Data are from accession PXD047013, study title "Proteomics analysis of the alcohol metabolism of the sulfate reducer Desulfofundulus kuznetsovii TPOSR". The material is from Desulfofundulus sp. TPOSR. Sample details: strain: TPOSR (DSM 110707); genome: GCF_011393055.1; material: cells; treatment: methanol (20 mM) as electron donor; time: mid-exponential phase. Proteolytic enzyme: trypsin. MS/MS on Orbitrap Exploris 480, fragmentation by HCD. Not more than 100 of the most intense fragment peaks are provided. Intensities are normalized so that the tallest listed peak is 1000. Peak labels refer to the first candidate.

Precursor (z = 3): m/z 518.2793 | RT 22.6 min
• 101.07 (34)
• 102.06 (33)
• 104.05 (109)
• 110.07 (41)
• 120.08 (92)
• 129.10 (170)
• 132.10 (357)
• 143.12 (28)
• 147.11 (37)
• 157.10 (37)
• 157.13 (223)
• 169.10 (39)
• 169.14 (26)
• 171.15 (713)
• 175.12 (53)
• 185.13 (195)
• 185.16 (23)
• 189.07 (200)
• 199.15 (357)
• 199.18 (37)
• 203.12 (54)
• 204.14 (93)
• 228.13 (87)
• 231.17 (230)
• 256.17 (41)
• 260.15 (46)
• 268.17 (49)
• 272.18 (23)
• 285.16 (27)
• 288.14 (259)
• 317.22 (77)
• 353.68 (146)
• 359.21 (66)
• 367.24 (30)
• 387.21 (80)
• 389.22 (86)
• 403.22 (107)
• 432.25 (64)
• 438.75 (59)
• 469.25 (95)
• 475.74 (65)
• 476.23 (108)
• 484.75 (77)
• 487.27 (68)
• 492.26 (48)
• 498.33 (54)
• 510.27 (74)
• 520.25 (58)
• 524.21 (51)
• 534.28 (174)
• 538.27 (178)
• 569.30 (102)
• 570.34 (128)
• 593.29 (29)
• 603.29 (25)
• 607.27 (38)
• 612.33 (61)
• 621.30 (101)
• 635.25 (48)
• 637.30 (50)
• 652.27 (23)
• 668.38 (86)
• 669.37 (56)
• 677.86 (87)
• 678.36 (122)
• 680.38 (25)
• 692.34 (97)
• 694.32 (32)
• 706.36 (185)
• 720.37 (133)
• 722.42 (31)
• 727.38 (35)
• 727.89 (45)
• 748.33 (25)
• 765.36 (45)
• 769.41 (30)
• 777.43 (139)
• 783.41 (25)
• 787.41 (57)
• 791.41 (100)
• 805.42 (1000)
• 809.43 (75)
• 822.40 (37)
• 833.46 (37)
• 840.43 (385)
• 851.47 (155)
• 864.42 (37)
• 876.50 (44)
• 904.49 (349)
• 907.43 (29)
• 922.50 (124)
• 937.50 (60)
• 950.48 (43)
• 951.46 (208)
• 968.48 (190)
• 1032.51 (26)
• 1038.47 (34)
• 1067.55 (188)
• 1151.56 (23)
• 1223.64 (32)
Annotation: {"147.11": "y1", "204.14": "y2", "317.22": "y3", "432.25": "y4", "569.30": "y5", "285.16": "y5(2+)", "668.38": "y6", "783.41": "y7", "840.43": "y8", "968.48": "y9", "484.75": "y9(2+)", "1067.55": "y10", "534.28": "y10(2+)", "1223.64": "y12", "612.33": "y12(2+)", "677.86": "y13(2+)", "727.38": "y14(2+)", "199.15": "b2", "387.21": "b4", "129.10": "y1-H2O", "950.48": "y9-H2O", "951.46": "y9-NH3", "475.74": "y9-H2O(2+)", "476.23": "y9-NH3(2+)", "171.15": "a2", "359.21": "a4", "256.17": "internal GVV", "288.14": "internal VMG", "101.07": "imm Q", "104.05": "imm M", "110.07": "imm H", "678.36": "y13(2+) isotope"}
Best candidate: VVMGVVQGDVHDIGK (confidence 0.99)
Calculated monoisotopic mass: 1551.8079 Da | Error: +5.2 ppm | Share of listed intensity explained: 40% | Cleavages seen: 14 of 14 | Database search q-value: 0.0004 | Stretches of unproven order: none